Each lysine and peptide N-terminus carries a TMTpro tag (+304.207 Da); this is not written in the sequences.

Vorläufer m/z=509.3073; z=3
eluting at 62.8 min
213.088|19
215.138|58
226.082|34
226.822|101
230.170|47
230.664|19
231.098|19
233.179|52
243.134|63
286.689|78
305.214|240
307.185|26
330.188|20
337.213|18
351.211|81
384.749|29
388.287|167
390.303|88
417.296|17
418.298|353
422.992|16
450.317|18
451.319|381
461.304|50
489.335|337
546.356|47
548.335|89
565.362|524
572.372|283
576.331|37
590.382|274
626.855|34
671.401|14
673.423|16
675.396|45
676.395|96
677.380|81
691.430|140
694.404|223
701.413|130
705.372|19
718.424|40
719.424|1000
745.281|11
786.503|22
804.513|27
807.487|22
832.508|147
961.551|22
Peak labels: 451.319 y1+ | 565.362 y2+ | 694.404 y3+ | 807.487 y4+ | 418.298 b1+ | 489.335 b2+ | 590.382 b3+ | 719.424 b4+ | 832.508 b5+ | 961.551 b6+ | 548.335 y2-NH3+ | 676.395 y3-H2O+ | 677.380 y3-NH3+ | 572.372 b3-H2O+ | 701.413 b4-H2O+ | 390.303 a1+ | 691.430 a4+ | 804.513 a5+ | 213.088 int. TE-H2O | 215.138 int. EL-CO | 231.098 int. TE | 243.134 int. EL | 305.214 tag ion
Best candidate: IATELENK [near certain, 99%]
Elemental formula: C55[13C]14H118N12[15N]4O21 | Theoretical neutral mass: 1524.9009 Da | Error: -0.5 ppm | Bonds covered: 7 of 7 | Source protein: Two-component response regulator (Bd2402, Q6MKI8) | Residues: 410-417 | Order not fixed by the main ion series: none

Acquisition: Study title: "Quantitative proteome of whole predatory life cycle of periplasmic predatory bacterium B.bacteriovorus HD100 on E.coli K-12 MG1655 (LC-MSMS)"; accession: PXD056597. The sample is from Bdellovibrio bacteriovorus HD100. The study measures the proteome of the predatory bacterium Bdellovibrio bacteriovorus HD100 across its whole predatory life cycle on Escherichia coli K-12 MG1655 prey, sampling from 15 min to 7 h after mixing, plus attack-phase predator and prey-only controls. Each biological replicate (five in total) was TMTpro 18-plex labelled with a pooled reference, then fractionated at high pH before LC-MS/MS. Recorded for this sample: strain: HD100 and K-12 MG1655; material: cell pellet; genotype: wild type; medium: Ca/HEPES buffer. Enzyme: trypsin. The mass spectrometer was Orbitrap Fusion Lumos.